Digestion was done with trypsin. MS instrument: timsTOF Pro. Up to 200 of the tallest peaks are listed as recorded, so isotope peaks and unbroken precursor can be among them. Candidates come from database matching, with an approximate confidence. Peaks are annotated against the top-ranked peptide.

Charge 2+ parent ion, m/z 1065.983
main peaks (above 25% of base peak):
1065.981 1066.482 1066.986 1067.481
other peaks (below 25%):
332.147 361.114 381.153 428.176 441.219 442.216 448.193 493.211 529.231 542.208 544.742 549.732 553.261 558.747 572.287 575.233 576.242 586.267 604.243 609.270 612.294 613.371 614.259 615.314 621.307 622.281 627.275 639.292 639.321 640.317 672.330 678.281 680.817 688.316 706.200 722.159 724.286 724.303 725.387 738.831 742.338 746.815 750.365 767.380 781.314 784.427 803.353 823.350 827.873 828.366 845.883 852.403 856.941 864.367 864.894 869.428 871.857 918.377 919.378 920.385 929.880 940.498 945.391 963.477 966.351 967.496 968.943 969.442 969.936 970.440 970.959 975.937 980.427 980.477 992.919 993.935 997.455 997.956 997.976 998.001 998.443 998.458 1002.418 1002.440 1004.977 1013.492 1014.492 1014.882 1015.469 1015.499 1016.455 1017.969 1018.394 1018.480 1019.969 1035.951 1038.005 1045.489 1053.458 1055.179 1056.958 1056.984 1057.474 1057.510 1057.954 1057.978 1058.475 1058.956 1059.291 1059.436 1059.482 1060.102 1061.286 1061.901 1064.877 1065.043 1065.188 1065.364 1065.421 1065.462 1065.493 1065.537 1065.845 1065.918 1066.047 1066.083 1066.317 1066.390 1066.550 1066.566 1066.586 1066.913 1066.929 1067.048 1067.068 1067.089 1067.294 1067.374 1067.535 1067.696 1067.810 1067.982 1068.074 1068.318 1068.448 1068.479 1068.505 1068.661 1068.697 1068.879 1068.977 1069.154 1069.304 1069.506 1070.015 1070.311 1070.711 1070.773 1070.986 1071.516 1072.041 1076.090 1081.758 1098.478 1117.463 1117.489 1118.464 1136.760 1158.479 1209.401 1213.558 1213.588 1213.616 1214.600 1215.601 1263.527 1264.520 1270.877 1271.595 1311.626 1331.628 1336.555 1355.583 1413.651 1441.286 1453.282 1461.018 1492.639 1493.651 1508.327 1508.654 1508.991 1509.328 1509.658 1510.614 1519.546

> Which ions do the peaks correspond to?
y3 +MYK (441.219) | y5 +PT (639.321) | y6 +Q (767.380) | y8 +FT (1015.499) | y10 +PT (1213.588) | y16++ (968.943) | y17++ +G (997.455) | b3 +HGH (332.147) | b5 +NE (575.233) | b6 +L (688.316) | b7 +D (803.353) | b8 +D (918.377) | b10++ +PT (558.747) | b11 +F (1263.527) | b13 +TQ (1492.639) | b13++ (746.815) | b15++ +PT (845.883) | b17++ +MY (992.919) | y5-H2O (621.307) | y5-NH3 (622.281) | y6-NH3 (750.365) | b4-H2O (428.176) | b10-H2O (1098.478) | b10-H2O++ (549.732) | precursor-H2O++ (1056.984) | precursor++ (1065.981) | internal HNE (381.153) | internal PTMY (493.211) | b8 isotope (919.378) | b8 2nd isotope (920.385) | y16++ isotope (969.442) | y16++ 2nd isotope (969.936) | y16++ 3rd isotope (970.440) | y17++ isotope (997.956) | y10 isotope (1214.600) | y10 2nd isotope (1215.601) | b13 isotope (1493.651)

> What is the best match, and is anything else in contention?
HGHNELDDPTFTQPTMYK (prob. 0.99)

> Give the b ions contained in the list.
b3, b5, b6, b7, b8, b10, b11, b13, b15 and b17.

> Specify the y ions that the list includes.
y3, y5, y6, y8, y10, y16 and y17.

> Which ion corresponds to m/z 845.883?
m/z 845.883 is assigned as b15++, that is, the first 15 residues (HGHNELDDPTFTQPT), charge 2+.